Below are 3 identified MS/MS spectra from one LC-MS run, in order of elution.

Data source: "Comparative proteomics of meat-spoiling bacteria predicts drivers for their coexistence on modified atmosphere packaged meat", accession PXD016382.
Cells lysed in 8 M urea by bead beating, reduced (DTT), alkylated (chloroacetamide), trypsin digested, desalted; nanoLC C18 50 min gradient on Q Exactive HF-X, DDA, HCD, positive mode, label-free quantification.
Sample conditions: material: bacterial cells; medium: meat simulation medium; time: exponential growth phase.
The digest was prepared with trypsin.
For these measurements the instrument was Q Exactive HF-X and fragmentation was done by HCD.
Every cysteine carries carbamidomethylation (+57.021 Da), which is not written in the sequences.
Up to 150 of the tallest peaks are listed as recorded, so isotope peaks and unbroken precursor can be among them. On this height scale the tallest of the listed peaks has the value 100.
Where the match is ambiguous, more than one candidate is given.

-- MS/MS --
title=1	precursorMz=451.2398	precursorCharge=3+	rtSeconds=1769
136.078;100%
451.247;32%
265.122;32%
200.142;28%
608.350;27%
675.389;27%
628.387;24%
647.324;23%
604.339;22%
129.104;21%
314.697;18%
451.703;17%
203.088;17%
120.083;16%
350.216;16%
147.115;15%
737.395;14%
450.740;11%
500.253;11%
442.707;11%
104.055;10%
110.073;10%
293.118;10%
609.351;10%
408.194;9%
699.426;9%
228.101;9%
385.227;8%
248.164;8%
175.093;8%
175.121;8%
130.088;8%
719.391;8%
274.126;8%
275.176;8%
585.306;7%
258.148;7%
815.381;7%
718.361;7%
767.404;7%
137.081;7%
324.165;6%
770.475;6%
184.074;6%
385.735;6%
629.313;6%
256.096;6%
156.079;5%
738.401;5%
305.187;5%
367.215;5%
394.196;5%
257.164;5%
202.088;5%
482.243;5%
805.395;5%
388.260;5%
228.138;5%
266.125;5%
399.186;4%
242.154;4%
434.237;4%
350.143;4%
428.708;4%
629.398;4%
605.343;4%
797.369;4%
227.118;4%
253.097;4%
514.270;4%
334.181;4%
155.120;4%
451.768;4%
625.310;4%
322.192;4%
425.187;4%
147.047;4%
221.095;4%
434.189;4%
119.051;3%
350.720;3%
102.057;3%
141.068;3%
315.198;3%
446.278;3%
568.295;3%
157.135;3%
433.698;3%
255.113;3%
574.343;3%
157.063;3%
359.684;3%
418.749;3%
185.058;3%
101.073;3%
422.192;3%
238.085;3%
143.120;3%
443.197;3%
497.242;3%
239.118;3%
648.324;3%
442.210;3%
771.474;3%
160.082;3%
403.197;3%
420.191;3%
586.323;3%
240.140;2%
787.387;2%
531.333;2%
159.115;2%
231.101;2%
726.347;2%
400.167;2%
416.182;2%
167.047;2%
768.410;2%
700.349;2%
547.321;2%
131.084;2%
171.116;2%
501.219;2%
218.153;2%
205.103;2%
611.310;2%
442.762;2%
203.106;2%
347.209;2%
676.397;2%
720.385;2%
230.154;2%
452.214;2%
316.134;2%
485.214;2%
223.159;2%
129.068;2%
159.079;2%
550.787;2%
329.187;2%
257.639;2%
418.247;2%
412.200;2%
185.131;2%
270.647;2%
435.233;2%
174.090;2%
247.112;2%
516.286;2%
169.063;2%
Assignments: [(147.12, "y1 +K"), (218.15, "y2 +A"), (305.19, "y3 +S"), (547.32, "y5 +LE"), (604.34, "y6 +G"), (767.40, "y7 +Y"), (200.14, "b2 +AK"), (514.27, "b5 +ADQ"), (257.64, "b5(2+)"), (585.31, "b6 +A"), (805.40, "b8 +YG"), (129.10, "y1-H2O"), (130.09, "y1-NH3"), (586.32, "y6-H2O"), (497.24, "b5-NH3"), (787.39, "b8-H2O"), (394.20, "b8-H2O(2+)"), (334.18, "internal YGL"), (420.19, "internal QAYG"), (101.07, "immonium Q"), (102.06, "immonium E"), (136.08, "immonium Y"), (137.08, "immonium Y isotope"), (605.34, "y6 isotope"), (768.41, "y7 isotope")]
Shortlist:
* AKADQAYGLESAK | confident
Modified residues: none | Chemical formula: C58H94N16O21 | Intensity explained: 27% | Bonds covered: 8 of 12 | Order not shown by the fragments: A1-K2, A3-Q5, L9-E10

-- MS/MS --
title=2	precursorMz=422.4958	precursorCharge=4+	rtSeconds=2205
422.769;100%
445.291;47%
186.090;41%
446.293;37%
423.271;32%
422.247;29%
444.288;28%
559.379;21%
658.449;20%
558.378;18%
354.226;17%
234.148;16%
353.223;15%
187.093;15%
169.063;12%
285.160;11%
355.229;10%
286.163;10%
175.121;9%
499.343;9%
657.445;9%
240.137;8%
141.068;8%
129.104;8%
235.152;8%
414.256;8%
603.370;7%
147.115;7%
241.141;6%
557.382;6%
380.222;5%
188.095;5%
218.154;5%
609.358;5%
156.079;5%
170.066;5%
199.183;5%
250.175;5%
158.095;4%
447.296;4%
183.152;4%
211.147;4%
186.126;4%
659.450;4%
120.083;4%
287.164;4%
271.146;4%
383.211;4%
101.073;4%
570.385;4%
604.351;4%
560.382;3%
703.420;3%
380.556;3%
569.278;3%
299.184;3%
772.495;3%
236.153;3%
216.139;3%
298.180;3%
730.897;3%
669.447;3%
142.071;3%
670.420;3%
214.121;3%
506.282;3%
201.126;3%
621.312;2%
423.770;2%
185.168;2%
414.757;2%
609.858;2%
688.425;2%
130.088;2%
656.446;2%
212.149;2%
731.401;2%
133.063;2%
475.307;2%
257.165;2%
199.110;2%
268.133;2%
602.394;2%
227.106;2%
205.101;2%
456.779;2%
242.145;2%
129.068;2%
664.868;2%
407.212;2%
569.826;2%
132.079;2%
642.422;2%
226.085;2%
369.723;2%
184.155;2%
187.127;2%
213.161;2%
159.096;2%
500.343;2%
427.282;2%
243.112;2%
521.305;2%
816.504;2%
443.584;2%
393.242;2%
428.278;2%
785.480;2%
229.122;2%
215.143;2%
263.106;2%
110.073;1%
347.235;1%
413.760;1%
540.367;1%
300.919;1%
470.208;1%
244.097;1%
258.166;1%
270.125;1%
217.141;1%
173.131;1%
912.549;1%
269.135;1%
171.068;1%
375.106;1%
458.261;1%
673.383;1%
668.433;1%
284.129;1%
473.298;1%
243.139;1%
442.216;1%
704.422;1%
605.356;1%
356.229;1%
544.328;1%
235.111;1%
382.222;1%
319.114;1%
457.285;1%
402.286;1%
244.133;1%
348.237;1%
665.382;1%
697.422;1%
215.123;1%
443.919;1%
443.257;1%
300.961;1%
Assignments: [(175.12, "y1 +R"), (475.31, "y4 +TAK"), (604.35, "y5 +E"), (703.42, "y6 +V"), (816.50, "y7 +I"), (609.36, "y11(2+)"), (673.38, "y12(2+) +Q"), (730.90, "y13(2+) +D"), (158.10, "y1-NH3"), (664.87, "y12-NH3(2+)"), (199.18, "a2"), (101.07, "immonium Q"), (605.36, "y5 isotope"), (609.86, "y11(2+) isotope"), (704.42, "y6 isotope"), (731.40, "y13(2+) isotope")]
Shortlist:
* ILDQSADKIVETAKR | fairly confident
Modified residues: none | Chemical formula: C72H127N21O25 | Intensity explained: 6% | Bonds covered: 8 of 14 | Order not shown by the fragments: S5-K8, T12-K14
Probably mixed in: GAPEGWVAPVKR [z=3] - b2 129.07, y3 402.29, y4 499.34, y6 669.45, y8 912.55

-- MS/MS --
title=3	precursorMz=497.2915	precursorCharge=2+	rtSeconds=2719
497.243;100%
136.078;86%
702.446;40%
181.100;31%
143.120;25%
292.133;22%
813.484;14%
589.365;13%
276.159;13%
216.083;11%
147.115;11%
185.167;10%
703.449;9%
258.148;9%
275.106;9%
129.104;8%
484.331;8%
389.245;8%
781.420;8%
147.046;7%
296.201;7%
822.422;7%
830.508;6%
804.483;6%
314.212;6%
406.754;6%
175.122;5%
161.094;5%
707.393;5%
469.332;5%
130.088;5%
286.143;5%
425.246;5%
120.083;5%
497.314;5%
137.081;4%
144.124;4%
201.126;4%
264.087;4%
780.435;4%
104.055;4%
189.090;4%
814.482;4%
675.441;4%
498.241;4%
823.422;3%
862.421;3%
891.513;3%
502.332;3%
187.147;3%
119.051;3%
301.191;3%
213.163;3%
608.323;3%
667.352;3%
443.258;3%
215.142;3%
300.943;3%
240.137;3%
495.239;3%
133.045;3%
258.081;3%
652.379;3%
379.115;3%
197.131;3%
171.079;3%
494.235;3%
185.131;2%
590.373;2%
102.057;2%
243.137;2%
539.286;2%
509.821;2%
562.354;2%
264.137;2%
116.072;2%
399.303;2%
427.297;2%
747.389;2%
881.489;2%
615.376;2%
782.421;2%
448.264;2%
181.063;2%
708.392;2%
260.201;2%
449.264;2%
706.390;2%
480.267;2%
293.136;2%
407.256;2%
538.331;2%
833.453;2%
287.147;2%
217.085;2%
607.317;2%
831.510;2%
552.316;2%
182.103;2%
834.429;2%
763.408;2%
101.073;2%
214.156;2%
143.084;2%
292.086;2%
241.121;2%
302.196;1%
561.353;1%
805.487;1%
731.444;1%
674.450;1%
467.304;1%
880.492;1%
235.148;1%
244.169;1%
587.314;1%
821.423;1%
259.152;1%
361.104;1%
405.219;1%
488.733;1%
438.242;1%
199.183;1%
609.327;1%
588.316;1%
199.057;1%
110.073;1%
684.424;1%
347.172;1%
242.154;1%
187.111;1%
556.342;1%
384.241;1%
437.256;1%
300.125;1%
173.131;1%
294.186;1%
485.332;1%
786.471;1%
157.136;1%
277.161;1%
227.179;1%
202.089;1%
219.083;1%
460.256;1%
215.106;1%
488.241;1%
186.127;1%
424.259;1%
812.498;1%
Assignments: [(147.12, "y1 +K"), (276.16, "y2 +E"), (389.25, "y3 +I"), (502.33, "y4 +L"), (589.37, "y5 +S"), (702.45, "y6 +L"), (830.51, "y7 +Q"), (292.13, "b2 +YQ"), (405.22, "b3 +L"), (129.10, "y1-H2O"), (130.09, "y1-NH3"), (258.15, "y2-H2O"), (812.50, "y7-H2O"), (813.48, "y7-NH3"), (406.75, "y7-H2O(2+)"), (275.11, "b2-NH3"), (264.14, "a2"), (173.13, "internal LS-CO"), (199.18, "internal LI-CO"), (201.13, "internal LS"), (214.16, "internal QL-CO"), (215.14, "internal IE-CO"), (227.18, "internal LI"), (242.15, "internal QL"), (243.14, "internal IE"), (296.20, "internal LSL-H2O"), (314.21, "internal LSL"), (427.30, "internal LSLI"), (443.26, "internal SLIE"), (101.07, "immonium Q"), (102.06, "immonium E"), (136.08, "immonium Y"), (137.08, "immonium Y isotope"), (259.15, "y2-H2O isotope"), (277.16, "y2 isotope"), (293.14, "b2 isotope"), (407.26, "y7-H2O(2+) isotope"), (590.37, "y5 isotope"), (703.45, "y6 isotope"), (814.48, "y7-NH3 isotope"), (831.51, "y7 isotope")]
Shortlist:
* YQLSLIEK | confident
Modified residues: none | Chemical formula: C46H76N10O14 | Intensity explained: 42% | Bonds covered: 7 of 7 | Order not shown by the fragments: none
Probably mixed in: LVELTGSFK [z=2] - b2 213.16, y2 294.19, y4 438.24, b5 556.34, y6 652.38, y7 781.42, y8 880.49